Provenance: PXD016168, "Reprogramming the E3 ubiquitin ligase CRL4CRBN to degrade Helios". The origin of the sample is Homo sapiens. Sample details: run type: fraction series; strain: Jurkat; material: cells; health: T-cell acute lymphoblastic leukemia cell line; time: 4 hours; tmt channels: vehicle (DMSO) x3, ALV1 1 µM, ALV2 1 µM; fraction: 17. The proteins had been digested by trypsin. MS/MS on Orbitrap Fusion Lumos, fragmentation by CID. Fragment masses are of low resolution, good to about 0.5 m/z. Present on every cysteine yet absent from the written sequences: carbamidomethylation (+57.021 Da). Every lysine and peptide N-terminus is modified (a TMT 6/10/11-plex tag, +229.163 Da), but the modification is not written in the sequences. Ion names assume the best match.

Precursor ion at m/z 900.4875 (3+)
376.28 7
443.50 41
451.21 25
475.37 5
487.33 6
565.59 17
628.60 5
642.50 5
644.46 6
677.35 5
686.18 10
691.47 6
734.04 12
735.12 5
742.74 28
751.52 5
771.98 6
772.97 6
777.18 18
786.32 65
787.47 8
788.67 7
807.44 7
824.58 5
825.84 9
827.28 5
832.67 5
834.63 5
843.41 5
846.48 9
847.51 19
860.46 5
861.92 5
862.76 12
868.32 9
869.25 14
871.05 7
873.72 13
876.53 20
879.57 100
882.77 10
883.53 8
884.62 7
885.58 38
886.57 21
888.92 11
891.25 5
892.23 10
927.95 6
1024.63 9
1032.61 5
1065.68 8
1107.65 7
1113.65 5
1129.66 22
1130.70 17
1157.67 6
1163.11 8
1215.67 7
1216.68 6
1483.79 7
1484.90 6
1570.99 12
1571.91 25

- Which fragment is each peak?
  376.28 = y1 | 443.50 = y6 2+ | 475.37 = y2 | 565.59 = y8 2+ | 642.50 = b10 2+ | 686.18 = b11 2+ | 691.47 = y4 | 742.74 = b12 2+ | 777.18 = b13-H2O 2+ | 786.32 = b13 2+ | 825.84 = b14-H2O 2+ or b14-NH3 2+ | 834.63 = b14 2+ | 846.48 = b5 | 885.58 = y6 | 886.57 = y6 M+1 | 1032.61 = y7 | 1129.66 = y8 | 1130.70 = y8 M+1 | 1483.79 = b12 | 1484.90 = b12 M+1 | 1570.99 = b13

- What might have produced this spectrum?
  YRPEAPGPSVSLSPM[Oxidation]PPSEVK
Match confidence: 99%

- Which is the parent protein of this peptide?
  Sodium channel modifier 1 (SCNM1, Q9BWG6), residues 132 to 152.

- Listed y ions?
  y1, y2, y4, y6, y7 and y8.

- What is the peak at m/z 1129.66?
  m/z 1129.66 corresponds to y8, i.e. the last 8 residues (PMPPSEVK), charge 1+.

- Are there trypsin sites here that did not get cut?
  None present.